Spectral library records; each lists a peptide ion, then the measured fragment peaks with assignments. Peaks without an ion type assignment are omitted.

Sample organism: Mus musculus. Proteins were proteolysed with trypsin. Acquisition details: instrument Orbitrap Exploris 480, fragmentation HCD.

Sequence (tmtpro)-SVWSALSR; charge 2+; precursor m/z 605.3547
158.094 : 28% "y1-NH3" / 159.093 : 23% "imm W" / 175.120 : 100% "y1" / 245.126 : 29% "y2-NH3" / 262.153 : 17% "y2" /
358.212 : 15% "y3-NH3" / 392.250 : 24% "b1" / 446.276 : 16% "y4" / 491.319 : 40% "b2" / 596.349 : 16% "p-H2O^2" /
649.404 : 12% "a3" / 677.399 : 21% "b3" / 702.363 : 16% "y6-NH3" / 719.389 : 23% "y6" / 746.421 : 29% "b4-H2O" /
764.433 : 43% "b4" / 817.462 : 16% "b5-H2O" / 818.459 : 30% "y7" / 835.471 : 55% "b5" / 948.556 : 13% "b6"
ID confidence: 99%

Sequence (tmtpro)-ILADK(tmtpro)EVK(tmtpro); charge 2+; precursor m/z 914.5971
305.217 : 50% "tag ion" / 390.307 : 45% "a1" / 418.302 : 100% "b1" / 451.324 : 73% "y1" / 531.387 : 47% "b2" /
550.393 : 31% "y2" / 556.375 : 37% "y4^2" / 602.425 : 23% "b3" / 639.906 : 17% "b6^2" / 661.427 : 13% "y3-H2O" /
679.436 : 22% "y3" / 689.439 : 13% "b7^2" / 717.453 : 61% "b4" / 905.593 : 18% "p-H2O^2" / 1111.742 : 57% "y4" /
1149.762 : 17% "b5" / 1226.767 : 25% "y5" / 1278.803 : 51% "b6" / 1297.810 : 29% "y6" / 1377.873 : 48% "b7" /
1410.895 : 46% "y7"
ID confidence: 99%

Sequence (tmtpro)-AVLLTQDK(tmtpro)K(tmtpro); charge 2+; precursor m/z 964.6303
305.216 : 39% "tag ion" / 348.259 : 14% "a1" / 376.254 : 71% "b1" / 447.328 : 17% "a2" / 451.324 : 49% "y1" /
475.324 : 95% "b2" / 588.409 : 100% "b3" / 701.495 : 56% "b4" / 777.006 : 15% "y8^2" / 802.545 : 18% "b5" /
883.630 : 73% "y2" / 955.625 : 12% "p-H2O^2" / 998.660 : 32% "y3" / 1045.630 : 29% "b7" / 1126.718 : 26% "y4" /
1227.765 : 47% "y5" / 1340.850 : 34% "y6" / 1453.936 : 30% "y7" / 1477.946 : 14% "b8" / 1553.003 : 22% "y8"
ID confidence: 99%

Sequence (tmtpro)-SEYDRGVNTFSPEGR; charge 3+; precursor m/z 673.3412
120.082 : 15% "imm F" / 136.077 : 14% "imm Y" / 158.094 : 19% "y1-NH3" / 175.120 : 52% "y1" / 215.116 : 12% "y2-NH3" /
227.105 : 16% "int(PE)" / 232.142 : 100% "y2" / 441.213 : 28% "y4-NH3" / 458.240 : 26% "y4" / 521.294 : 16% "b2" /
545.272 : 29% "y5" / 610.317 : 57% "y11^2" / 663.839 : 12% "b9^2" / 692.342 : 28% "y6" / 749.364 : 16% "y13^2" /
749.865 : 22% "y13^2 iso1" / 780.892 : 19% "b11^2" / 793.390 : 17% "y7" / 799.388 : 18% "b4" / 907.434 : 27% "y8" /
995.487 : 15% "b6-NH3" / 1063.526 : 41% "y10"
ID confidence: 99%